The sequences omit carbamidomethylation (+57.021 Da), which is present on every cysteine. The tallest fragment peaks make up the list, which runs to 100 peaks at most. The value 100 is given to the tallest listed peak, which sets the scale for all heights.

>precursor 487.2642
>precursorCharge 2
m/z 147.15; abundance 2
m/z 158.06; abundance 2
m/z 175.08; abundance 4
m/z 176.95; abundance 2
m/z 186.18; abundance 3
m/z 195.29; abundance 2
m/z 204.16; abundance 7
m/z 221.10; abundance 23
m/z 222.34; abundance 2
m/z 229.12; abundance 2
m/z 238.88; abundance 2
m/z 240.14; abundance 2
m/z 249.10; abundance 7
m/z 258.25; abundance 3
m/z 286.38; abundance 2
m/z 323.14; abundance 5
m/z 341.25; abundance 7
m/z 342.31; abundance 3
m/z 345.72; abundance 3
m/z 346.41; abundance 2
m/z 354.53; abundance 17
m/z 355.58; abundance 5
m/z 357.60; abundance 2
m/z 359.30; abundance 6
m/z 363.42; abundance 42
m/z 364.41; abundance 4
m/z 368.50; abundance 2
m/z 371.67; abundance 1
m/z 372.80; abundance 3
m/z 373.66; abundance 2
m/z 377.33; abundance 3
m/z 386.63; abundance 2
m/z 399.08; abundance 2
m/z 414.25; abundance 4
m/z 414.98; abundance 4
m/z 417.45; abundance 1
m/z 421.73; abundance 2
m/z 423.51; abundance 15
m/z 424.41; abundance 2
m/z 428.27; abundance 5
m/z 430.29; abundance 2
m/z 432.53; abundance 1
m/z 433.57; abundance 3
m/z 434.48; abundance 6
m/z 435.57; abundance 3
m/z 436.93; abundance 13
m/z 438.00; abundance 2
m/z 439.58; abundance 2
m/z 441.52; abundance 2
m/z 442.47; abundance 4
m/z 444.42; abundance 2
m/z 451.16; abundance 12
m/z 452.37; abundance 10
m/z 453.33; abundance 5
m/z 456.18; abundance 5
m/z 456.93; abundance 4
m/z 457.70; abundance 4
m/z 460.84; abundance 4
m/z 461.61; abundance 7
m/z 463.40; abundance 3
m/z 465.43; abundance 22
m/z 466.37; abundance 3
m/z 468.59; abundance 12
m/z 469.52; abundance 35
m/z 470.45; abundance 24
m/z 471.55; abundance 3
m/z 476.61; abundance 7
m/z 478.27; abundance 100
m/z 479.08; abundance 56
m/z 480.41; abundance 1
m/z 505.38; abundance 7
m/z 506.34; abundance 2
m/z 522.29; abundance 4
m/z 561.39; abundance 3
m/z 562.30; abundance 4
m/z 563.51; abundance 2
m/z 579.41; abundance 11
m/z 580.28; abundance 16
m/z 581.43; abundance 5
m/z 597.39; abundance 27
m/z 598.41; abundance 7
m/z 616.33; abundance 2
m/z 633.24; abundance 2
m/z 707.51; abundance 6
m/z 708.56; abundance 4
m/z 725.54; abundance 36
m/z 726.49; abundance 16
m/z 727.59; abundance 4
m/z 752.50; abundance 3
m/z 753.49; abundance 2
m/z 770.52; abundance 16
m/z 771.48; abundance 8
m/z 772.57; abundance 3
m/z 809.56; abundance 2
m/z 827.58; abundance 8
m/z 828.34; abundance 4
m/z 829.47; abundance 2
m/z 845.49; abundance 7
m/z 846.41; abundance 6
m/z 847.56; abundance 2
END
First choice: TFKQQHGK
Reliability: 0.99
Modifications: none | Share of listed intensity explained: 48% | Cleavages seen: 7 of 7 | From protein: Citrate synthase, mitochondrial (Cs, Q9CZU6) | Species: Mus musculus | Observed mass: 972.514 Da | Order not fixed by the main ion series: none
Matched peaks: y2 at 204.16; a2 at 221.10; y3 at 341.25; b3-H2O at 359.30; y6++ at 363.42; b3 at 377.33; y7++ at 436.93; y4 at 469.52; precursor-H2O++ at 478.27; b4 at 505.38; b4 iso1 at 506.34; y5-H2O at 579.41; y5 at 597.39; y5 iso1 at 598.41; y6 at 725.54; y6 iso1 at 726.49; b6-H2O at 752.50; b6 at 770.52; b6 iso1 at 771.48; b7 at 827.58

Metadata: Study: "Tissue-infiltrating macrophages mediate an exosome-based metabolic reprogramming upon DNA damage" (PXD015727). This one is from Mus musculus. Conditions of this sample: run type: fraction series; material: bone marrow-derived macrophage conditioned medium; medium: serum-free medium; time: 24 hours culture; extract: SDS-PAGE gel slices, in-gel trypsin digest. Proteins were digested with trypsin. The instrument was LTQ Orbitrap. Expect fragment mass errors of up to 0.5 m/z.